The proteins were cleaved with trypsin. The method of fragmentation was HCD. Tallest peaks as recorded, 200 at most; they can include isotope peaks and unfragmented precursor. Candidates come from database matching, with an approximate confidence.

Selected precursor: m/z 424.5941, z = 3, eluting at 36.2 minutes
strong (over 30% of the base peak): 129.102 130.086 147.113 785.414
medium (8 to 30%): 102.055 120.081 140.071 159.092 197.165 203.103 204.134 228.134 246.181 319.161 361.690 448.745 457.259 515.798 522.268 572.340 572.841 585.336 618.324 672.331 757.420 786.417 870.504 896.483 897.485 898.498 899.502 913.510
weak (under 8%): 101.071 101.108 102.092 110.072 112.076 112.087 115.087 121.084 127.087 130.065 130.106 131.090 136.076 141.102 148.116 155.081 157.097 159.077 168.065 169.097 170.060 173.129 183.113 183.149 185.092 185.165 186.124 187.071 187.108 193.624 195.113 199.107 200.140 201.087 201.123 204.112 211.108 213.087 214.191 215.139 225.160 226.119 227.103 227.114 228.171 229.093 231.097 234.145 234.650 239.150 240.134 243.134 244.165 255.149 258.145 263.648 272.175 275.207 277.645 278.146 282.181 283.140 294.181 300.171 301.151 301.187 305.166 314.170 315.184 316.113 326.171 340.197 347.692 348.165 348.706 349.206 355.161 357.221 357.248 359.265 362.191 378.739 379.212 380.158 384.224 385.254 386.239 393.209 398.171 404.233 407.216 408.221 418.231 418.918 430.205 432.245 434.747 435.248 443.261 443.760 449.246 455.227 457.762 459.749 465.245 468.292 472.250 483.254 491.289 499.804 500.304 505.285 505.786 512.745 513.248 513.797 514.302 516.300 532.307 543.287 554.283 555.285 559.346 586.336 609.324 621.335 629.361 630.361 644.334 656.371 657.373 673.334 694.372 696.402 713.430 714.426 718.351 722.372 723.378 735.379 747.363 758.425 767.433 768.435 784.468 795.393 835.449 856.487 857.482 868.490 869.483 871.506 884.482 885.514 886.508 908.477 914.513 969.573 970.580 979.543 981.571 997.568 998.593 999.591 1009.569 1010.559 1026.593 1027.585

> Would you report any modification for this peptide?
No modification to report.

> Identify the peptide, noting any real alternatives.
KISRLDAELVK, 0.99

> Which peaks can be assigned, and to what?
101.108: a1 | 102.055: immonium E | 112.087: immonium R-NH3 | 129.102: y1-H2O | 130.086: y1-NH3 | 130.106: y1-H2O isotope | 131.090: y1-NH3 isotope | 147.113: y1 | 148.116: y1 isotope | 214.191: a2 | 225.160: b2-NH3 | 228.171: y2-H2O | 234.650: b4-NH3²⁺ | 246.181: y2 | 314.170: internal AEL | 316.113: internal DAE | 348.706: b6-NH3²⁺ | 349.206: b6-NH3²⁺ isotope | 357.221: b6²⁺ | 359.265: y3 | 384.224: b7-NH3²⁺ | 418.918: precursor-NH3³⁺ | 448.745: b8-NH3²⁺ | 449.246: b8-NH3²⁺ isotope | 457.259: b8²⁺ | 457.762: b8²⁺ isotope | 468.292: b4-NH3 | 472.250: internal SRLD | 505.285: b9-NH3²⁺ | 505.786: b9-NH3²⁺ isotope | 513.797: b9²⁺ | 515.798: y9²⁺ | 516.300: y9²⁺ isotope | 559.346: y5 | 572.340: y10²⁺ | 572.841: y10²⁺ isotope | 696.402: b6-NH3 | 713.430: b6 | 767.433: b7-NH3 | 768.435: b7-NH3 isotope | 784.468: b7 | 885.514: a8 | 896.483: b8-NH3 | 897.485: b8-NH3 isotope | 913.510: b8 | 914.513: b8 isotope | 998.593: a9 | 999.591: a9 isotope | 1009.569: b9-NH3 | 1026.593: b9
Likely also present: LNVGGNFK [z=2] - 228.134: b2 | 294.181: y2 | 408.221: y3 | 465.245: y4 | 522.268: y5 | 555.285: b6 | 621.335: y6 | 735.379: y7